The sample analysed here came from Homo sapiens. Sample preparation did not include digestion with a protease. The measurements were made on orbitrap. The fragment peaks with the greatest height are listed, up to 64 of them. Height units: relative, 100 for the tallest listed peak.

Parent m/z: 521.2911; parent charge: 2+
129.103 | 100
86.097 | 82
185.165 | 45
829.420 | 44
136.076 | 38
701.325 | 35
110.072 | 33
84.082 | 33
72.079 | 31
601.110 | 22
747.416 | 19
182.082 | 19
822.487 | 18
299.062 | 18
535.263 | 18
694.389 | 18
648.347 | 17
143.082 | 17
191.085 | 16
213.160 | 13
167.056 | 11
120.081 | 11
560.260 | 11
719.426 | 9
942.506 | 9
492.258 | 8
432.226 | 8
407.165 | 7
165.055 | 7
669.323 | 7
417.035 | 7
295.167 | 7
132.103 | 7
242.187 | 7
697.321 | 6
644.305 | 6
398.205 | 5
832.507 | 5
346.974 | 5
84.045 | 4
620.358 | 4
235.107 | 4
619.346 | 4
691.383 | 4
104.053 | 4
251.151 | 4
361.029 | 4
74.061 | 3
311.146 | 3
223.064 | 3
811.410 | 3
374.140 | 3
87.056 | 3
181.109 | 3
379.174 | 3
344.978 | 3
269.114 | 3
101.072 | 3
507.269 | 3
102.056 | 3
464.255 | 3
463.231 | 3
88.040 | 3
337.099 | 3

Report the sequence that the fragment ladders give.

Precursor: m/z 521.2911; charge: 2+; neutral mass: 1040.568 Da.

Beginning at water plus a proton (19.018), read the y ions from the C-terminus:
y1 182.082: +163.064 = Y
y2 295.167: +113.085 = L/I
y3 432.226: +137.059 = H
y5 644.305: +212.079 = perhaps D + P (order unknown)
y6 701.325: +57.020 = G
y7 829.420: +128.095 = K
y8 942.506: +113.086 = L/I
Subtracting the last y ion from MH+: 99.07 = V

b ions, from the N-terminus, starting at a proton (1.007):
b2 213.160: +212.153 = perhaps L/I + V (order unknown)
b? 747.416: +534.256 = unidentified residues
Delta mass, final b ion to full peptide (MH+ minus water): 276.15 = perhaps L/I + Y (order unknown)

That gives VLKG(212.079 Da)HLY; these steps do not settle the rest. L = Leu or Ile.

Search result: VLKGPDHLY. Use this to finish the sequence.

212.079 = PD (calculated 212.080)
Whole peptide: calculated 1040.565 Da, measured 1040.568.

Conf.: 99%
Fragment ions: {"y1 +Y": 182.08, "y2 +L": 295.17, "y3 +H": 432.23, "y5 +PD": 644.31, "y6 +G": 701.33, "y7 +K": 829.42, "y8 +L": 942.51, "b2 +VL": 213.16, "b7": 747.42, "y7-H2O": 811.41, "a2": 185.17, "a7": 719.43, "int. LK": 242.19, "int. HL": 251.15, "int. KGPD": 398.21, "int. GPDH": 407.17, "int. PDHL": 463.23, "Imm-V": 72.08, "Imm-K-NH3": 84.08, "Imm-L/I": 86.10, "Imm-D": 88.04, "Imm-H": 110.07, "Imm-Y": 136.08}